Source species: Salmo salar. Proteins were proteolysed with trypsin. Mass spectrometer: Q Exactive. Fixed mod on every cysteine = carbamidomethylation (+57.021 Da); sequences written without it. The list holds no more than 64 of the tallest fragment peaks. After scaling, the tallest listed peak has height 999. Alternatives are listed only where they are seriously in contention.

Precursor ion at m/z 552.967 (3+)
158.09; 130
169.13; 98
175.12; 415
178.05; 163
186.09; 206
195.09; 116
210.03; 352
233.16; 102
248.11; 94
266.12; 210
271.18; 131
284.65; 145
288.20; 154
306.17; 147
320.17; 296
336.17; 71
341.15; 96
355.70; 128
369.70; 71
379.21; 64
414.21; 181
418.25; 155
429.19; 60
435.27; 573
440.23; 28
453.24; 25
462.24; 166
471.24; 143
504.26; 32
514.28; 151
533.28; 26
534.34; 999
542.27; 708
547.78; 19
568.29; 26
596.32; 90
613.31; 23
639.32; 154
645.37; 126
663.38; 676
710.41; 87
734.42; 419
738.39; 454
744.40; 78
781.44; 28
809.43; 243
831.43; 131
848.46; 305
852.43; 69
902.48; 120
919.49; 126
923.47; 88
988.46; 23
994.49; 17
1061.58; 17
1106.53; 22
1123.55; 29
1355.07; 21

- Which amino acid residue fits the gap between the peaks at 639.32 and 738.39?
  The observed gap, 99.07, agrees with the residue mass of valine (V), 99.07.

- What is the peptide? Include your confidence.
  YIHGAPVANAEVFLR (99%)

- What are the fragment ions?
  y1 = 175.12, y2 = 288.20, y3 = 435.27, y4 = 534.34, y5 = 663.38, y6 = 734.42, y7 = 848.46, y8 = 919.49, b3 = 414.21, b4 = 471.24, b5 = 542.27, b6 = 639.32, b6++ = 320.17, b7 = 738.39, b7++ = 369.70, b8 = 809.43, b9 = 923.47, b9++ = 462.24, b11 = 1123.55, y1-NH3 = 158.09, y2-NH3 = 271.18, y3-NH3 = 418.25, y5-H2O = 645.37, y7-NH3 = 831.43, y8-NH3 = 902.48, b11-NH3 = 1106.53, a5 = 514.28, a8 = 781.44, AN internal = 186.09, HG internal = 195.09, HGA internal = 266.12, IHGA internal = 379.21

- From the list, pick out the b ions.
  b3, b4, b5, b6, b7, b8, b9 and b11.

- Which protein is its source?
  Complement C5 isoform X1 (c5, A0A1S3PRG9), residues 254 to 268.

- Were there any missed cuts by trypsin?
  There are none.

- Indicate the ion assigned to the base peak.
  Peak at m/z 534.34, assigned y4: the last 4 residues (VFLR), charge 1+.